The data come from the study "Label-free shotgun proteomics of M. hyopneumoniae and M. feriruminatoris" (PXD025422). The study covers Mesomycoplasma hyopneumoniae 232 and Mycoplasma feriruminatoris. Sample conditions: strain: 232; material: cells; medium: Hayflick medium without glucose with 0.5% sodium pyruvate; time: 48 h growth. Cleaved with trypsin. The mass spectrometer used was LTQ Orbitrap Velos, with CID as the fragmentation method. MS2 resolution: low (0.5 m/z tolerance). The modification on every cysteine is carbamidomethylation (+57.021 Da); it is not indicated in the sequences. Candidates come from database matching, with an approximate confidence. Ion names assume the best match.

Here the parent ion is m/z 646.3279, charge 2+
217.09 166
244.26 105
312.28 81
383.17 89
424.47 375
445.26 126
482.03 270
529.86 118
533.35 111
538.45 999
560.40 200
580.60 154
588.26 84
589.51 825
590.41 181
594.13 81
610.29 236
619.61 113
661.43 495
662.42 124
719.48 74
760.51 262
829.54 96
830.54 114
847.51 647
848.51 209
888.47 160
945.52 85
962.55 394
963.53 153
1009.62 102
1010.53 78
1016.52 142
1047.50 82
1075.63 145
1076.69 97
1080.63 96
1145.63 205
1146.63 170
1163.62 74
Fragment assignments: b2 at 217.09 | b3-H2O at 312.28 | y7++ at 424.47 | b4 at 445.26 | y8++ at 482.03 | y9++ at 538.45 | y4 at 560.40 | y5 at 661.43 | y5 iso1 at 662.42 | y6 at 760.51 | y7-H2O at 829.54 | y7-NH3 at 830.54 | y7 at 847.51 | y7 iso1 at 848.51 | b8 at 888.47 | y8-NH3 at 945.52 | y8 at 962.55 | y8 iso1 at 963.53 | b9 at 1016.52 | y9 at 1075.63 | y9 iso1 at 1076.69 | b10 at 1145.63 | b10 iso1 at 1146.63
Likeliest peptide: SELDSVTRQEK [99%]
Mods: none; Molecular formula: C52H90N16O22; Theoretical neutral mass: 1290.6416 Da; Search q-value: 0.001; From protein: Uridine phosphorylase (deoD, Q601A5); Protein positions: 210-220; Precursor neutral mass: 1290.641 Da; Residues the ladder does not order: S1-E2